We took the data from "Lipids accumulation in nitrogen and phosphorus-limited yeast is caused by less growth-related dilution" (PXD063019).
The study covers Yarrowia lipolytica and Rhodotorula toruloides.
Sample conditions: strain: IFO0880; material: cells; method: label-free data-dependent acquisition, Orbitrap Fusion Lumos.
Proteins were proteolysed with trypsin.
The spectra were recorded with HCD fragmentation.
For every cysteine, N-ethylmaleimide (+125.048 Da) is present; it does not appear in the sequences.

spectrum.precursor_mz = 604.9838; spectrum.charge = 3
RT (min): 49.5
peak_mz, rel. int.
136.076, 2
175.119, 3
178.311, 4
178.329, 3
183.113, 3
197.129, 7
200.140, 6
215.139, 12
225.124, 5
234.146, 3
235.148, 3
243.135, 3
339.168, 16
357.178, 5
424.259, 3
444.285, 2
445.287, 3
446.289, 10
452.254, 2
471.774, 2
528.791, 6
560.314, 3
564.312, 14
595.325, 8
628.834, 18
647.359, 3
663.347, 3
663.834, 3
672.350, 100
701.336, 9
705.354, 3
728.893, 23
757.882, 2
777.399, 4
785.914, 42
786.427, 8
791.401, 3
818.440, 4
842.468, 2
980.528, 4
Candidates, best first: {"ELNISQ(deam)ANRPVNMVAR": "98%"}
Mods: deamidation on Q6 | Formula: C75H129N25O25S | Error: -0.9 ppm | Share of listed intensity explained: 77% | Backbone bonds with an ion: 9 of 15 | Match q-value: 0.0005 | Measured neutral mass: 1811.930 Da | Stretches of unproven order: E1-L2, P10-A15
Peak assignments: y1 (175.119), internal PV (197.129), a2 (215.139), b2-18 (225.124), b2 (243.135), b3-18 (339.168), b3 (357.178), b4-18 (452.254), y8^2 (471.774), y9^2 (528.791), y10^2 (564.312), y11^2 (628.834), y12-18^2 (663.347), y12-17^2 (663.834), y12^2 (672.350), y13^2 (728.893), y14-17^2 (777.399), y14^2 (785.914), y7 (786.427)